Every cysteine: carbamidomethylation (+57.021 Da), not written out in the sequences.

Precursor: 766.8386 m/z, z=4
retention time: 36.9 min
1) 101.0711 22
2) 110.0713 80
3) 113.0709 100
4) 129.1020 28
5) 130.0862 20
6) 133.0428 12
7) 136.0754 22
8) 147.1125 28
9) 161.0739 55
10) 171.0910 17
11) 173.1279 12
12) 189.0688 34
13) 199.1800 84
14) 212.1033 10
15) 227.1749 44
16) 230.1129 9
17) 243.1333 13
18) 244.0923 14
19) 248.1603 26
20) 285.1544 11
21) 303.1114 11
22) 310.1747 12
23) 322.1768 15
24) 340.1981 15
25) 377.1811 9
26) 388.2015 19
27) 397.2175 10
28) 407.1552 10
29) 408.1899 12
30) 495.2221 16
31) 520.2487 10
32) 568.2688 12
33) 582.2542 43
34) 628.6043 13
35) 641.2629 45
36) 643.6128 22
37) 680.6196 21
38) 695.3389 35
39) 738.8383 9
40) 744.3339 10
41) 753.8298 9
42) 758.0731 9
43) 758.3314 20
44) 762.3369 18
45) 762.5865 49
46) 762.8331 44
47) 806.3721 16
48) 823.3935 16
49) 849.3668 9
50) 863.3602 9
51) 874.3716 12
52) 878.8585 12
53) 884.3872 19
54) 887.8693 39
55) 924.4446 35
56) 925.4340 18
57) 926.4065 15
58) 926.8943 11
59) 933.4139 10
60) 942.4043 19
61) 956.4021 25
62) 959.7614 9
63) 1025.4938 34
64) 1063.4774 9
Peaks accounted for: immonium H (110.0713) | a2 (161.0739) | precursor-NH3^4+ (762.5865) | precursor-NH3^4+ isotope (762.8331) | y5 (582.2542) | y8 (924.4446) | y6 (695.3389) | y9 (1025.4938) | b2 (189.0688) | y1-H2O (129.1020) | y1 (147.1125) | y2 (248.1603) | b22^2+ (956.4021) | immonium Q (101.0711) | y1-NH3 (130.0862) | precursor-H2O^4+ (762.3369) | y7 (823.3935) | y4 (495.2221) | y7-NH3 (806.3721) | y10-H2O^2+ (568.2688) | y3 (408.1899) | immonium C(cam) (133.0428) | internal-GGLG (285.1544) | b4 (303.1114)
Candidates:
1. GMGGLGGGLGSLGGGDFTSTGHQTTQISSCTK + a calcium ion in place of two protons (+37.947 Da) (site open): 0.40
2. another sequence or form: 0.60
Precursor neutral mass: 3063.325 Da

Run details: Biological source: Salmo salar. Conditions of this sample: material: blood serum. Protease for the digest: trypsin. Instrument: Q Exactive, HCD.